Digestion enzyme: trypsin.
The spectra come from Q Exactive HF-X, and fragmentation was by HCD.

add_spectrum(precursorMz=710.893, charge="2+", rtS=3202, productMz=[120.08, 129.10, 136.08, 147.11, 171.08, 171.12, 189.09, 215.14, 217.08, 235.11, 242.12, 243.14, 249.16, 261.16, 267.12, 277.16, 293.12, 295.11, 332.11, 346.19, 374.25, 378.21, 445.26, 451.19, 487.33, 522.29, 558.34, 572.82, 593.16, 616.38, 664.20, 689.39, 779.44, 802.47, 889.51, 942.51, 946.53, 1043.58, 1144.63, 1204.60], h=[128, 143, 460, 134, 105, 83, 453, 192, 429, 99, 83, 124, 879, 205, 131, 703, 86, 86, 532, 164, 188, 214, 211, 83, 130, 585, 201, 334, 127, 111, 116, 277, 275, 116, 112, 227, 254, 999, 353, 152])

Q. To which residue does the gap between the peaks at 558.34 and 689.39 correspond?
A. For a gap of 131.05, the match is methionine (M), with residue mass 131.04.

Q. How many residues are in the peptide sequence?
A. 13 residues long.

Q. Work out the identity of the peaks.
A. {"immonium Y": 136.08, "int. IT": 215.14, "int. PGS": 242.12, "a2+": 249.16, "b2+": 277.16, "y3+": 346.19, "b3+": 378.21, "y4+": 445.26, "y10++": 522.29, "y5+": 558.34, "y11++": 572.82, "y6+": 689.39, "y7+": 802.47, "y8+": 889.51, "y9+": 946.53, "y10+": 1043.58, "y11+": 1144.63}

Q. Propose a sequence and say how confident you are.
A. {"YITPGSLMIVGNR": "99%"}
Likely also present: SEDFYYEILNK, 2+, precursor 710.84. Ions: y1+ 147.11, b2+ 217.08, y2+ 261.16, b3+ 332.11, y3+ 374.25, y4+ 487.33, y5+ 616.38, y6+ 779.44, y7+ 942.51, y9+ 1204.60